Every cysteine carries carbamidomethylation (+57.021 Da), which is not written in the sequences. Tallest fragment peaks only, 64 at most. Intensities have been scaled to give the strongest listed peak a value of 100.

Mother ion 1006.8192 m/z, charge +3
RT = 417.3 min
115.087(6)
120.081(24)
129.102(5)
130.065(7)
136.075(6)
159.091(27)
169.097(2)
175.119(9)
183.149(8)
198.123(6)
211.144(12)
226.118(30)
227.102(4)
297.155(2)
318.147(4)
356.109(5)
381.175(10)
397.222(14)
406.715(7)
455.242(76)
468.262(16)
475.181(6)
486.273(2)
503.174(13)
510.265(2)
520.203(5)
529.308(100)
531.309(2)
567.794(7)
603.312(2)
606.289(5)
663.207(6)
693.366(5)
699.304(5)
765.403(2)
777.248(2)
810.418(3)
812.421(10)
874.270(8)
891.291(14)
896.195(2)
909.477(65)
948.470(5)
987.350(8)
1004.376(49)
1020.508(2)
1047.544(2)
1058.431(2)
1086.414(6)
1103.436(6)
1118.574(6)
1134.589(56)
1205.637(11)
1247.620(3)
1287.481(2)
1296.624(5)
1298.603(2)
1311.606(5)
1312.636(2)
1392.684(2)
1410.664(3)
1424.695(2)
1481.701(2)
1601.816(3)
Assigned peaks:
175.12	y1
529.31	y5
812.42	y8
406.72	y8++
909.48	y9
455.24	y9++
1134.59	y11
567.79	y11++
603.31	y12++
356.11	b3
503.17	b4
663.21	b5
777.25	b6
891.29	b7
1004.38	b8
1103.44	b9
1020.51	y10-NH3
510.27	y10-H2O++
874.27	b7-NH3
987.35	b8-NH3
1086.41	b9-NH3
1287.48	b11-NH3
475.18	a4
169.10	internal AP
183.15	internal LP-CO
198.12	internal PQ-CO
211.14	internal LP
226.12	internal PQ
297.16	internal APQ
381.18	internal PPAD
397.22	internal PLW
468.26	internal PLWA
606.29	internal PQPPAD
693.37	internal PLWAPQ
120.08	Imm-F
159.09	Imm-W
Assignment: (pyro)-QEDFCNNLVNSLPLWAPQPPADPGSLR - very strong
Modified residues: cyclisation to pyroglutamate on the N-terminus
Molecular formula: C134H200N36O42S
Error: +0.5 ppm
Intensity explained: 85%
From protein: CD177 antigen (CD177, Q8N6Q3)
Location: 106-132
Organism: Homo sapiens
Order not shown by the fragments: Q1-D3, N10-W15, P17-Q18, P20-D22, P23-L26

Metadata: The sample analysed here came from Homo sapiens. Sample details: material: ejaculated spermatozoa. Proteolysis was carried out with trypsin. Peptide fragmentation: HCD.